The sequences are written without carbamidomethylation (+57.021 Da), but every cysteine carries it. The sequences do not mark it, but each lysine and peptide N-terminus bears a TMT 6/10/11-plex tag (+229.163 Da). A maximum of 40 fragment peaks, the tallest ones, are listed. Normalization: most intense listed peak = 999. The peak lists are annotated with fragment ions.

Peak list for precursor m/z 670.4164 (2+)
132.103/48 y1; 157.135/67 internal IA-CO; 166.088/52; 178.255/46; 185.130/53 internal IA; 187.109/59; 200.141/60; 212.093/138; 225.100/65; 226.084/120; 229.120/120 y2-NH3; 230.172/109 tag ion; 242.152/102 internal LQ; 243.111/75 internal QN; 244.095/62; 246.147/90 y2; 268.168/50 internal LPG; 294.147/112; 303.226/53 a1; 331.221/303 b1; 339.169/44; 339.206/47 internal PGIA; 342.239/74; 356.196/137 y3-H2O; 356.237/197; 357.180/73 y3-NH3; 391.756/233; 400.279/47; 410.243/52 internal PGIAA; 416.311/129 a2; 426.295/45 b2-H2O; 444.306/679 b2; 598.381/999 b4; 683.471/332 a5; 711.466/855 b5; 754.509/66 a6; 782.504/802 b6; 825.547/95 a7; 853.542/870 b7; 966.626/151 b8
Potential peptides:
* TLPGIAALQNI (99%)
PTMs: only the fixed ones
Chemical formula: C58[13C]4H107N14[15N]O17
Bonds covered: 9 of 10
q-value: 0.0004
Protein match: Phosphoglycerate kinase (pgk, B8FXW2)
Protein's organism: Desulfitobacterium hafniense
Observed mass: 1338.818 Da
Residues the ladder does not order: P3-G4

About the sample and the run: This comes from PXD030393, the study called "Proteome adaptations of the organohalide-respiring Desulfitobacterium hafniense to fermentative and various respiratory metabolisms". Derived from Desulfitobacterium hafniense DCB-2. The sample: strain: DCB-2; material: cells; extract: OFF-Gel peptide fraction; fraction: 02. Digestion: trypsin. The spectra come from Orbitrap Fusion Lumos, and fragmentation was by HCD.